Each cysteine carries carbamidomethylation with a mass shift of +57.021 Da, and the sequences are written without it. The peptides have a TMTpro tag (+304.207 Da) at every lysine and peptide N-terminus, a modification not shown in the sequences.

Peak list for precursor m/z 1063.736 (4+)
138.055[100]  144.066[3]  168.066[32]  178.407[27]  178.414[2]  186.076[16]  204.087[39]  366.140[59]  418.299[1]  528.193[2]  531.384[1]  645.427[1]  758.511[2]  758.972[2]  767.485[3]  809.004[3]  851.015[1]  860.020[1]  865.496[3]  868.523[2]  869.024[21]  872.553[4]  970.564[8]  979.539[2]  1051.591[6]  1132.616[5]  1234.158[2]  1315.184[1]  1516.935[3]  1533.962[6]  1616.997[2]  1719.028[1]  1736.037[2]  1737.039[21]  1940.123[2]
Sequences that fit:
1. LLNINPN(HexNAc7Hex8)K [90%]
Mods: an N-glycan of composition HexNAc7Hex8 on N7 | Molecular formula: C161[13C]14H293N21[15N]4O93 | Calculated mass: 4250.9318 Da | Cleavages seen: 5 of 7 | Protein: Lysosome-associated membrane glycoprotein 1 (LAMP1, P11279) | Residues: 255-262 | Taxon: Homo sapiens | Observed mass: 4250.915 Da
Peak labels: 138.055 HexNAc fragment oxonium | 144.066 HexNAc fragment oxonium | 168.066 HexNAc-2H2O oxonium | 186.076 HexNAc-H2O oxonium | 204.087 HexNAc oxonium | 366.140 HexHexNAc oxonium | 418.299 b1 | 528.193 Hex2HexNAc oxonium | 531.384 b2 | 645.427 b3 | 758.511 b4 | 767.485 Y0(2+) | 869.024 Y1(2+) | 872.553 b5 | 970.564 Y2(2+) | 1051.591 Y3(2+) | 1132.616 Y4(2+) | 1533.962 Y0 | 1737.039 Y1 | 1940.123 Y2

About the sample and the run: Sample species: Homo sapiens. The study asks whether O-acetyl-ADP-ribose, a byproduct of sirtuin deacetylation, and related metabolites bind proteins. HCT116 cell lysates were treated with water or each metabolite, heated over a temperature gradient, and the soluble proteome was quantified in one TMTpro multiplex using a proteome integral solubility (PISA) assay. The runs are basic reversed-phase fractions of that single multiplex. Protein cleavage by trypsin. Mass spectrometer: Orbitrap Fusion Lumos. Fragmentation method: HCD.